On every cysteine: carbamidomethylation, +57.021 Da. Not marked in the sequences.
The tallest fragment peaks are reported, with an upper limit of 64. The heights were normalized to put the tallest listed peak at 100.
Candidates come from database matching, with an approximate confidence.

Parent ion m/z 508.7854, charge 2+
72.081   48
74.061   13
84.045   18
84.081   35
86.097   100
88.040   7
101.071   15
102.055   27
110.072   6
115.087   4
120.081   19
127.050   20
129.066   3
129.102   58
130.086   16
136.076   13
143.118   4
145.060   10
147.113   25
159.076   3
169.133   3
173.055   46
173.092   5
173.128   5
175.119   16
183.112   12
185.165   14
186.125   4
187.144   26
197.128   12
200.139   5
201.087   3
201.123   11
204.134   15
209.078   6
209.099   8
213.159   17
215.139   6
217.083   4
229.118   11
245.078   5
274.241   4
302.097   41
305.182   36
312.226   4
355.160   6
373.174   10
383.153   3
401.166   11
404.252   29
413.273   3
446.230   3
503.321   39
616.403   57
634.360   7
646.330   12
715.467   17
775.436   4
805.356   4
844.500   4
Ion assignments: [(72.081, "imm V"), (74.061, "imm T"), (84.045, "imm E-H2O"), (84.081, "imm K-NH3"), (86.097, "imm L/I"), (88.040, "imm D"), (102.055, "imm E"), (129.102, "y1-H2O"), (130.086, "y1-NH3"), (145.060, "a2"), (147.113, "y1"), (159.076, "internal TG"), (173.055, "b2"), (173.128, "internal VT-CO"), (183.112, "internal VT-H2O"), (185.165, "internal VI-CO"), (186.125, "y2-H2O"), (201.123, "internal VT"), (204.134, "y2"), (213.159, "internal VI"), (217.083, "internal DE-CO"), (229.118, "internal EV"), (245.078, "internal DE"), (302.097, "b3"), (305.182, "y3"), (312.226, "internal VIV"), (373.174, "a4"), (383.153, "b4-H2O"), (401.166, "b4"), (404.252, "y4"), (413.273, "internal IVVT"), (503.321, "y5"), (616.403, "y6"), (715.467, "y7")]
Call: GDEVIVVTGK
Posterior probability: 0.99
Modifications: none | Formula: C44H77N11O16 | Monoisotopic mass: 1015.5550 Da | Share of listed intensity explained: 77% | Source protein: Large ribosomal subunit protein uL24 (rplX, A0A081V0X5) | Neutral mass: 1015.556 Da

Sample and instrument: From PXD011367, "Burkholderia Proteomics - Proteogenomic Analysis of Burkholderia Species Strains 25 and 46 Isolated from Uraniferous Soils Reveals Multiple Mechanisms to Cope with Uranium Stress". This one is from Burkholderia sp. H5.7(2011). Conditions of this sample: strain: SRS-46; genome: SAMN08567954; material: cells; treatment: uranyl nitrate; dose: 1000 µM uranium; time: 1 day; medium: 4 M medium with 0.04% yeast extract. The peptides come from proteins digested with trypsin. Instrument = Q Exactive.